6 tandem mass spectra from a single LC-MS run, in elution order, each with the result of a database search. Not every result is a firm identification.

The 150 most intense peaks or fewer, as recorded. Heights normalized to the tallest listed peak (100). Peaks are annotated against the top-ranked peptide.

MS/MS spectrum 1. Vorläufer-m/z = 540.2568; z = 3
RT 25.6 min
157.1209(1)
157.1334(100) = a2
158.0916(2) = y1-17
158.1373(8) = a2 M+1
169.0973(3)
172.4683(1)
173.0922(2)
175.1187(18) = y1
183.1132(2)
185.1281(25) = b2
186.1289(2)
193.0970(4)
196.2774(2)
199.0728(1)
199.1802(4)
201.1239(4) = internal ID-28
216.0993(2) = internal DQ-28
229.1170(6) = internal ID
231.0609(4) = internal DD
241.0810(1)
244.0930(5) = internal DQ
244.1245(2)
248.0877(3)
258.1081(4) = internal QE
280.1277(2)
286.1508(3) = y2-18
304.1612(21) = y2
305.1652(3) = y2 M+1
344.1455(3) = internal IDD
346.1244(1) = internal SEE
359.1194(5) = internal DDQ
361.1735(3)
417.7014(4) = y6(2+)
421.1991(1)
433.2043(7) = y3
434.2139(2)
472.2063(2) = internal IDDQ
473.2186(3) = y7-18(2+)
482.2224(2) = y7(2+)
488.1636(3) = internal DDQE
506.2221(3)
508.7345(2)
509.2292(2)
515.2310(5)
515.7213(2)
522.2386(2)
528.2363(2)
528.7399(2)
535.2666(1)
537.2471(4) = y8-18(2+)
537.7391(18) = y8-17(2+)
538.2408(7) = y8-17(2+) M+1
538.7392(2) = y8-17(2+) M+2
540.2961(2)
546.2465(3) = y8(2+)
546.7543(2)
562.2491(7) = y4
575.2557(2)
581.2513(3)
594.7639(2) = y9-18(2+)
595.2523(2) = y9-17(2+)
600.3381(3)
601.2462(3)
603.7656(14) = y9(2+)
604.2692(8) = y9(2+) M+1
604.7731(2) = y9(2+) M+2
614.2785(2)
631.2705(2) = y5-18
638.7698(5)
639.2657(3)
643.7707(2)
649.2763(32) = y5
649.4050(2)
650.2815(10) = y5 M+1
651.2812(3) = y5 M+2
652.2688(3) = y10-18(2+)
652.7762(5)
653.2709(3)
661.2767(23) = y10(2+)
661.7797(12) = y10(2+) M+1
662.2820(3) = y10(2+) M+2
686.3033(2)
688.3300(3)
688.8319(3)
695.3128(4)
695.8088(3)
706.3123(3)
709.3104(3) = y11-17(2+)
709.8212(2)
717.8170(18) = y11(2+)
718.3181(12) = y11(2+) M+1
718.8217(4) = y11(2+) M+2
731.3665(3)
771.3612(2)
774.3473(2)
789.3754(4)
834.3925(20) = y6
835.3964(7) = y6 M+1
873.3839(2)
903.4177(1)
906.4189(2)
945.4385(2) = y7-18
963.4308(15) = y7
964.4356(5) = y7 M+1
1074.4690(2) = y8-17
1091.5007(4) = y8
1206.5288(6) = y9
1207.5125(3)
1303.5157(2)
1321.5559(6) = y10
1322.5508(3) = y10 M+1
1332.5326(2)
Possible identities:
* AIIDDQEK[+57.0215]SEEER - more likely than not

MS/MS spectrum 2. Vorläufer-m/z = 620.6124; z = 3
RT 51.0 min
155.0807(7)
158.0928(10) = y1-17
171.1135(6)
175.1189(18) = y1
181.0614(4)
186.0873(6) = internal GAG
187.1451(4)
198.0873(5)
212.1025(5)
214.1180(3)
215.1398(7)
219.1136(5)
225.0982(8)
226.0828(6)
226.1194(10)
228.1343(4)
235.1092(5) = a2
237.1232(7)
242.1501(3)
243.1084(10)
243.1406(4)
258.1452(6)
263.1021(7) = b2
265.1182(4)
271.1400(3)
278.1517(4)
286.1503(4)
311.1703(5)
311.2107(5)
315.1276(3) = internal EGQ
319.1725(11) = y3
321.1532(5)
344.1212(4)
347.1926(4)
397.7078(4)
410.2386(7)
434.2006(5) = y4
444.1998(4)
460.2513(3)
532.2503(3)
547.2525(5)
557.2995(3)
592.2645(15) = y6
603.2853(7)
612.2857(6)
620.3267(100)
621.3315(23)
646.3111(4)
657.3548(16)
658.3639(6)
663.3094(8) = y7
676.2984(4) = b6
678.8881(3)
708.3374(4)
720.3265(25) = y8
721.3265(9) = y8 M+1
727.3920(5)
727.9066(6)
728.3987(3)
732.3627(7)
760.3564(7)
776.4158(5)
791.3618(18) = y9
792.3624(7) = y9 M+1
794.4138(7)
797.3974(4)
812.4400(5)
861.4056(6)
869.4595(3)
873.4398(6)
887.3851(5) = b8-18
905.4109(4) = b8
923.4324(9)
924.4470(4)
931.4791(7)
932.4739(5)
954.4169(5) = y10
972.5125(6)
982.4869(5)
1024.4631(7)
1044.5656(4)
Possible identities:
* FDEGQVQTYAGAGTDSGR isolated at M+1 - almost certain
PTMs: none | Explained intensity: 27% | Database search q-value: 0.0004 | From protein: Uncharacterized protein (Rmet_1925, Q1LM22)

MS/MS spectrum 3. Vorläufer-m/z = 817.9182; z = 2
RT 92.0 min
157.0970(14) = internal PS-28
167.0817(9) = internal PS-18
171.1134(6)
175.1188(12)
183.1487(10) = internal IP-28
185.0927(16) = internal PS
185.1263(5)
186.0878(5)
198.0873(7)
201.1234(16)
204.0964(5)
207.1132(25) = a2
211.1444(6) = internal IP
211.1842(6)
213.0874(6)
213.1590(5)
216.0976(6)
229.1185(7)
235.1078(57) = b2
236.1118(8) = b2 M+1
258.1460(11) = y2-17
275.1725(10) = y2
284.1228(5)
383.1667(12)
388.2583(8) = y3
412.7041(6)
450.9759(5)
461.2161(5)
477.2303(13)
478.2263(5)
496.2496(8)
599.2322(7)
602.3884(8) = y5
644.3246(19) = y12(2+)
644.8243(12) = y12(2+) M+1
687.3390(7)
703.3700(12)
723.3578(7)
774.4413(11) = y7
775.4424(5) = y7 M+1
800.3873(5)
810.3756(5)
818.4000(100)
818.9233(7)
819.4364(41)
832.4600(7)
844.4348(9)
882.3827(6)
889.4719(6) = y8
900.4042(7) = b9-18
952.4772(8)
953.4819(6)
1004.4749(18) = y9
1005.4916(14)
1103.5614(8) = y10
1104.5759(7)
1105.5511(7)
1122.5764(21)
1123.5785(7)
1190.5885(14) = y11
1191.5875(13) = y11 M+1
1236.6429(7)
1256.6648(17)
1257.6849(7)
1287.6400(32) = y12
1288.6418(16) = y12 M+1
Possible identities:
* YAIPSVDDGDTLLQK - almost certain
PTMs: none | Explained intensity: 43% | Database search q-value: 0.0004 | From protein: Isoleucine--tRNA ligase (ileS, Q1LJB8)

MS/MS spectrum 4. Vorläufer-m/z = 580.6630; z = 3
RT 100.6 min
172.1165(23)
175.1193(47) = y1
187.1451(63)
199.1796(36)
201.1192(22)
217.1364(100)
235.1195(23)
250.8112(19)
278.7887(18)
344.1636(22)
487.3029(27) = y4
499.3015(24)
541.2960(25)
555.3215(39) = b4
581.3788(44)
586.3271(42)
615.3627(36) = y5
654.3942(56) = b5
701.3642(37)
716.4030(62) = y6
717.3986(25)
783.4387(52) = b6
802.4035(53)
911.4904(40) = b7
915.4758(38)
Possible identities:
* [+57.0215]-VREIVEQLTQNVVR - more likely than not
* VRE[+57.0215]IVEQLTQNVVR - less likely
Localization is not certain.

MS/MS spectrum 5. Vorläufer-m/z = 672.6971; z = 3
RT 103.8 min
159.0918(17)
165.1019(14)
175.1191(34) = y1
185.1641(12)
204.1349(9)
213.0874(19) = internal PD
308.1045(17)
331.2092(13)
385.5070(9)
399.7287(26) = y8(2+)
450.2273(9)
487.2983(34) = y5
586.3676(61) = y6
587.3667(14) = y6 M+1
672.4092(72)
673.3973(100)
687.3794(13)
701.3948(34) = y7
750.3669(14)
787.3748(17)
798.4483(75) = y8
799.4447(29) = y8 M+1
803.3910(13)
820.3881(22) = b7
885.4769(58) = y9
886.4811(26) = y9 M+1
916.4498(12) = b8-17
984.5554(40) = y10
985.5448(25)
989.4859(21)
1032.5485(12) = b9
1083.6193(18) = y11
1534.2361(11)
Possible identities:
* EKN[+0.9840]YGNLLVVSPDVGGVVR - about even
* EKNYGN[+0.9840]LLVVSPDVGGVVR - about even
From protein: Ribose-phosphate pyrophosphokinase (prs, Q1LRQ1)

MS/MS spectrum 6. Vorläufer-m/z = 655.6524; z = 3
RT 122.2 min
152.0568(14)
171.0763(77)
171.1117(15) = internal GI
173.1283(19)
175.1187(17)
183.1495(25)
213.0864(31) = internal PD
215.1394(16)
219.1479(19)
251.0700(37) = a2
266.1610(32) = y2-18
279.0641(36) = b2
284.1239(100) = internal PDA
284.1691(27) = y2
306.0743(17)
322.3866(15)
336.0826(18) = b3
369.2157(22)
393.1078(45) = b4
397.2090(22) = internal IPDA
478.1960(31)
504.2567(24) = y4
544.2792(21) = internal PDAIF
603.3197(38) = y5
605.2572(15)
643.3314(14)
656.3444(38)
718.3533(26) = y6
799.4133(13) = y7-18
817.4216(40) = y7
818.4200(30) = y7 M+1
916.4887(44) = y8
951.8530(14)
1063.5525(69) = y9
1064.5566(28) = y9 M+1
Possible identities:
* DM[+31.9898]GGIPDAIFVVDVGYHK - highly likely
PTMs: dioxidation on M2 | Explained intensity: 66% | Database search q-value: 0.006 | From protein: Small ribosomal subunit protein uS2 (rpsB, Q1LNF8)

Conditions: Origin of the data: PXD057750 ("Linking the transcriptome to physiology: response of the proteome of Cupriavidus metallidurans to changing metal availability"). The analysed material came from Cupriavidus metallidurans CH34. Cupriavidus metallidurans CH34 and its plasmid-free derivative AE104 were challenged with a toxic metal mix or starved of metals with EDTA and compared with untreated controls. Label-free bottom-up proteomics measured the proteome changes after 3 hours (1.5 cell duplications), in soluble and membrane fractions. The sample: medium: Tris-buffered mineral salt medium with sodium gluconate. The digesting enzyme was trypsin. The instrument was Orbitrap Exploris 480, and the fragmentation method was HCD.